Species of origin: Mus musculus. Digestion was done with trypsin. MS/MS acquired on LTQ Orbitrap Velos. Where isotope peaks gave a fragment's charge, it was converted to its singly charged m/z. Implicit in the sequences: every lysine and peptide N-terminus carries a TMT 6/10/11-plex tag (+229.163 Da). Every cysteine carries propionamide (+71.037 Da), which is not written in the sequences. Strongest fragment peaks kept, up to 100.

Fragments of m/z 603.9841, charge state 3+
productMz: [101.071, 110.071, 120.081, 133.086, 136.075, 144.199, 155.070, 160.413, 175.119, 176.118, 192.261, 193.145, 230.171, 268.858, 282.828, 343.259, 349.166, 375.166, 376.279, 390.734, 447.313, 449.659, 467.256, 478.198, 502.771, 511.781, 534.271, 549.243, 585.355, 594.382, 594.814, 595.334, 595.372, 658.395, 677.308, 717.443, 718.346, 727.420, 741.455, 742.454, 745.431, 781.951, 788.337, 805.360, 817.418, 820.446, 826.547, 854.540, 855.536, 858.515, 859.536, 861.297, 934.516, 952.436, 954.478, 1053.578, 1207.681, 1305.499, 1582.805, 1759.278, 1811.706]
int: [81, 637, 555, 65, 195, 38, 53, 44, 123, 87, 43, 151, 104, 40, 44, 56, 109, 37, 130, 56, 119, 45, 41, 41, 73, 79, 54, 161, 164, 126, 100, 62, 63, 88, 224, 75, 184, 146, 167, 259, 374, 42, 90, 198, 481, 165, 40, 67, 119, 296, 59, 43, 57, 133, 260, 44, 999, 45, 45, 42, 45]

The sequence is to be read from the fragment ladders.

Converting the precursor at m/z 603.9841 (3+) to neutral mass gives 1808.930 Da.

y series, reading in from the C-terminus, initial value water plus a proton (19.018):
y1 175.119: +156.101 = R
y2 349.166: +174.047 = C(+71.04)
y4 549.243: +200.077 = maybe A + E; order not shown
y5 677.308: +128.065 = Q
y6 805.360: +128.052 = Q
y7 952.436: +147.076 = F
Remainder from the last y ion to MH+: 857.50 = unidentified residues

b ladder from the N-terminus, baseline proton = 1.007:
b1 343.259: +342.252 = L/I with the terminal +229.16
b 658.395: +315.136 = maybe E + W; order not shown
b 745.431: +87.036 = S
b 858.515: +113.084 = L/I

Reading, N- to C-terminus: L<315.136>SLFQQ<200.077>CR (unresolved stretches are given as masses). Mass does not tell L from I, so L stands for either.

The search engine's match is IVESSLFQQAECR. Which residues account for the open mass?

315.136: VES, 315.143 by calculation
200.077: AE, 200.080 by calculation
Calculated mass 1808.929 Da; observed 1808.930 Da.

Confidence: 99%
Ions assigned: y1 175.119, y2 349.166, y4 549.243, y5 677.308, y6 805.360, y7 952.436, b1 343.259, b4 658.395, b5 745.431, b6 858.515, y6-NH3 788.337, b5-H2O 727.420, imm Q 101.071, imm F 120.081, intact tag 230.171